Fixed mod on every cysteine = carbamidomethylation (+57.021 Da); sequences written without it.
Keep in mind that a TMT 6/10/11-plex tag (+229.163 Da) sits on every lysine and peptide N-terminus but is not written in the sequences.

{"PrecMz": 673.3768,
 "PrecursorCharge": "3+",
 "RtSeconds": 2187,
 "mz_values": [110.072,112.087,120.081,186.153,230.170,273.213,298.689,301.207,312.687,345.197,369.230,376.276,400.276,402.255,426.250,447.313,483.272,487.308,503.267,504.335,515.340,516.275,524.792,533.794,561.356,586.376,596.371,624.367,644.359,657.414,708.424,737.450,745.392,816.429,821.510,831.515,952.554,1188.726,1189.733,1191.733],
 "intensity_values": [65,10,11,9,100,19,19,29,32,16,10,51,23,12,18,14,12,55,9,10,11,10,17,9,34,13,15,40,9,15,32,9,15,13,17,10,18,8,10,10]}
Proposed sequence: AVSHLNNTMLFGQK, probability 0.99
Modified residues: only the fixed ones; Elemental formula: C84[13C]8H150N22[15N]2O24S; Theoretical neutral mass: 2017.1185 Da; From protein: Heterogeneous nuclear ribonucleoprotein L (hnrnpl, Q7ZW09); Residues: 382-395; Taxon: Danio rerio; Residues the ladder does not order: none
Fragment ions:
376.276 y1
504.335 y2
561.356 y3
708.424 y4
821.510 y5
952.554 y6
301.207 b1
400.276 b2
487.308 b3
624.367 b4
312.687 b4²⁺
737.450 b5
369.230 b5²⁺
426.250 b6²⁺
483.272 b7²⁺
533.794 b8²⁺
524.792 b8-H2O²⁺
273.213 a1
596.371 a4
110.072 Imm-H
120.081 Imm-F
230.170 tag ion
Probably co-isolated: ATIAALEAK/2 at m/z 673.42, with b2 402.255, y2 447.313, b3 515.340, b4 586.376, b5 657.414, y6 831.515

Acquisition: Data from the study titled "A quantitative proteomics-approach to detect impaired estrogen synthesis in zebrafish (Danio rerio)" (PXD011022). The biological source of the sample is Danio rerio. The sample: material: testis; time: 21 days exposure. Digestion: trypsin. The peptides were measured on Q Exactive.